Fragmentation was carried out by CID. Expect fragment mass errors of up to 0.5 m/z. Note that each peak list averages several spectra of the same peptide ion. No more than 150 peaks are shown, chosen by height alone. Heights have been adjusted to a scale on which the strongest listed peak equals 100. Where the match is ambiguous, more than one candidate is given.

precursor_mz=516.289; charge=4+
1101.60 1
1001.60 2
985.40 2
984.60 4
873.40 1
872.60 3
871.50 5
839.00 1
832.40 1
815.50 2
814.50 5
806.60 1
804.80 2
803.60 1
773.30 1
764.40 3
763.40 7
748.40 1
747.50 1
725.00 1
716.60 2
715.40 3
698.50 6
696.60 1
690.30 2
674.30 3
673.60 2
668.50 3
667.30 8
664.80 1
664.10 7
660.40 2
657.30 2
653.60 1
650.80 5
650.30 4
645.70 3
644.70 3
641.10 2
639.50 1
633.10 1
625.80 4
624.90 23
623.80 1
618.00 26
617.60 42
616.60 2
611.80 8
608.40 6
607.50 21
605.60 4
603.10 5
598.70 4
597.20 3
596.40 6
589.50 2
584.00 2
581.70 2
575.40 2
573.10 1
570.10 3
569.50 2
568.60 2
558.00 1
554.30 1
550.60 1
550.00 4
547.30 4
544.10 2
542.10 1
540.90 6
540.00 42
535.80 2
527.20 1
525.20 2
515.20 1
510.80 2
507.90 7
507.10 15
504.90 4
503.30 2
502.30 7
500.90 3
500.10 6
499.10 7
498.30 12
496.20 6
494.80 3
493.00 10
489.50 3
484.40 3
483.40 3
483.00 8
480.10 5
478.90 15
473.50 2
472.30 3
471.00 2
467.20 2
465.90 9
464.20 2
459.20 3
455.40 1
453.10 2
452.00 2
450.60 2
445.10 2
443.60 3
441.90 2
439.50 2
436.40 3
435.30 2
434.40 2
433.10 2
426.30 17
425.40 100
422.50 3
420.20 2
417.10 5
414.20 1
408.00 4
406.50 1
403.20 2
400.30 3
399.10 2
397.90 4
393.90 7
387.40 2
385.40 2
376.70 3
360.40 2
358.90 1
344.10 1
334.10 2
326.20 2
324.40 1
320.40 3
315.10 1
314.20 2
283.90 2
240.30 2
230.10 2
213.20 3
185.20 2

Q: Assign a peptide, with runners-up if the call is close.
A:
  LVFHGLFGINDPPRPQVR 0.99

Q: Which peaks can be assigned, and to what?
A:
185.20  a2
213.20  b2
425.40  y7++
465.90  y12+++
493.00  b9++
540.00  y9++
607.50  b11++
617.60  y16+++
624.90  y11++
667.30  b6
814.50  b7
815.50  b7 isotope
871.50  b8
872.60  b8 isotope
984.60  b9
985.40  b9 isotope